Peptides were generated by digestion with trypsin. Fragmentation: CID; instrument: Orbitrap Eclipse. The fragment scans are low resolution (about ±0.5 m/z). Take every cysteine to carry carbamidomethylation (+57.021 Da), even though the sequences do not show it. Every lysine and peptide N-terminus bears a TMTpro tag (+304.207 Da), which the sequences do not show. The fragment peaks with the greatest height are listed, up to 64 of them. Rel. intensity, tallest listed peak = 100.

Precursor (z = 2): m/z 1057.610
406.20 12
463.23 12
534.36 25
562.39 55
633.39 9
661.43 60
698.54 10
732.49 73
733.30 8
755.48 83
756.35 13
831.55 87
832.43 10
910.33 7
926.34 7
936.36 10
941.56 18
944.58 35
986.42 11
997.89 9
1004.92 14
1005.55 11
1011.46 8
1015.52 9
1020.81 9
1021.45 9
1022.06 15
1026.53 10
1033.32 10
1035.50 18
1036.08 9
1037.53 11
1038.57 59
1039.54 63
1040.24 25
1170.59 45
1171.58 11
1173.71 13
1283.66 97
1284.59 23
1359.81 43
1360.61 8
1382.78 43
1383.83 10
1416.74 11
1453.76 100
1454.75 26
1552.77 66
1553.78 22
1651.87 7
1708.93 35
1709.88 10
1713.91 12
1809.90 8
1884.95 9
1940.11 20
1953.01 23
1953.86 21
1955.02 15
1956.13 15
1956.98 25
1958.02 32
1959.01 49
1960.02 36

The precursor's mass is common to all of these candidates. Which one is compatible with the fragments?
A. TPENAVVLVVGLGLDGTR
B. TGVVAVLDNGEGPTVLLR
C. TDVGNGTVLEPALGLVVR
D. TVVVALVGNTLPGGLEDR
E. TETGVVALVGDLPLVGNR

The answer is B. How many b and y ions match? 7 for A, 22 for B, 3 for C, 5 for D and 5 for E.

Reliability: 99%
Labelled peaks: y_6 at 698.54, y_7 at 755.48, y_9 at 941.56, y_11 at 1170.59, y_12 at 1283.66, y_13 at 1382.78, y_14 at 1453.76, y_15 at 1552.77, y_16 at 1651.87, y_17 at 1708.93, b_1 at 406.20, b_2 at 463.23, b_3 at 562.39, b_4 at 661.43, b_5 at 732.49, b_6 at 831.55, b_7 at 944.58, b_9 at 1173.71, b_11 at 1359.81, b_12 at 1416.74, b_15 at 1713.91, b_17 at 1940.11, y_10-H2O at 1037.53, y_10-NH3 at 1038.57, b_16-NH3 at 1809.90, a_3 at 534.36, a_4 at 633.39, b_5 13C at 733.30, y_7 13C at 756.35, b_6 13C at 832.43, y_11 13C at 1171.58, y_12 13C at 1284.59, b_11 13C at 1360.61, y_13 13C at 1383.83, y_14 13C at 1454.75, y_15 13C at 1553.78, y_17 13C at 1709.88